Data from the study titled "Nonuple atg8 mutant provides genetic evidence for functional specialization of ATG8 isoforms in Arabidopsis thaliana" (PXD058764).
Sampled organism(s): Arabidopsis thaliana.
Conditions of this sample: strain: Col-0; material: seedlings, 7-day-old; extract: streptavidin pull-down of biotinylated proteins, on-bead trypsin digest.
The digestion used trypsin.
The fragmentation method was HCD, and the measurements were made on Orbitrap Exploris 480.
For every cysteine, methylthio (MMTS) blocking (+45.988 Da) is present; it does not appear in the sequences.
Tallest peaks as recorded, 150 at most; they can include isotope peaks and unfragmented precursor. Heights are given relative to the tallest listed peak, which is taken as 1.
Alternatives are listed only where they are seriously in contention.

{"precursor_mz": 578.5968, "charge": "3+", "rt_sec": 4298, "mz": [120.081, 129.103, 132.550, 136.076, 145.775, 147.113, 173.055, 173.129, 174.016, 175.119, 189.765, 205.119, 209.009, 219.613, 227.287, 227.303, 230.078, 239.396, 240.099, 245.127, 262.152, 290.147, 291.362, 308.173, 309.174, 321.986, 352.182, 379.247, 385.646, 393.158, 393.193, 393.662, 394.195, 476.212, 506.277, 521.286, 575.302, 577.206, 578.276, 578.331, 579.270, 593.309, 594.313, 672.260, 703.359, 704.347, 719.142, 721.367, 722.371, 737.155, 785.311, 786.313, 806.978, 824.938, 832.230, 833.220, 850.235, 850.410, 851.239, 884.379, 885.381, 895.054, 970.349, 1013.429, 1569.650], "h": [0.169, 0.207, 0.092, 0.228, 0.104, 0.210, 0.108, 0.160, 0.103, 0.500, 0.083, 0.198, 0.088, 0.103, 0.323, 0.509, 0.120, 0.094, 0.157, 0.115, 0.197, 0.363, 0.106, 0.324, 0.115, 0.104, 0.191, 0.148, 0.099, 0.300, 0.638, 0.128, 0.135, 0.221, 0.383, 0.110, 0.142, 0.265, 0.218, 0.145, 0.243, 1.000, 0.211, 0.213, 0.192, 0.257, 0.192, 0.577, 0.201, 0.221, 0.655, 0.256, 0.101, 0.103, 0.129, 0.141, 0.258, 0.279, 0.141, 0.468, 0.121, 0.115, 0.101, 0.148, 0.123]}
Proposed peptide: LGHVNCDVEQSIMSR
ID confidence: secure, 99%
Runners-up: none in contention
Molecular formula: C69H116N22O24S3 | Theoretical neutral mass: 1732.7695 Da | Error: -0.5 ppm | Matched intensity: 54% | Cleavages seen: 10 of 14 | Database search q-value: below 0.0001 | Source protein: Protein disulfide-isomerase 2-3 (PDIL2-3, O48773) | Location: 215-229 | Protein's organism: Arabidopsis thaliana | Precursor neutral mass: 1732.769 Da | Stretches of unproven order: L1-H3, V4-N5, C6-D7
Peak labels: 175.12 = y1 | 245.13 = y2-NH3 | 262.15 = y2 | 308.17 = b3 | 309.17 = b3+i | 352.18 = y6-H2O^2 | 393.16 = b7^2 | 393.19 = y3 | 393.66 = b7^2+i | 394.20 = y3+i | 476.21 = y12^3 | 506.28 = y4 | 521.29 = b5 | 575.30 = y5-H2O | 593.31 = y5 | 594.31 = y5+i | 703.36 = y6-H2O | 704.35 = y6-NH3 | 721.37 = y6 | 722.37 = y6+i | 785.31 = b7 | 786.31 = b7+i | 850.41 = y7 | 884.38 = b8 | 885.38 = b8+i | 1013.43 = b9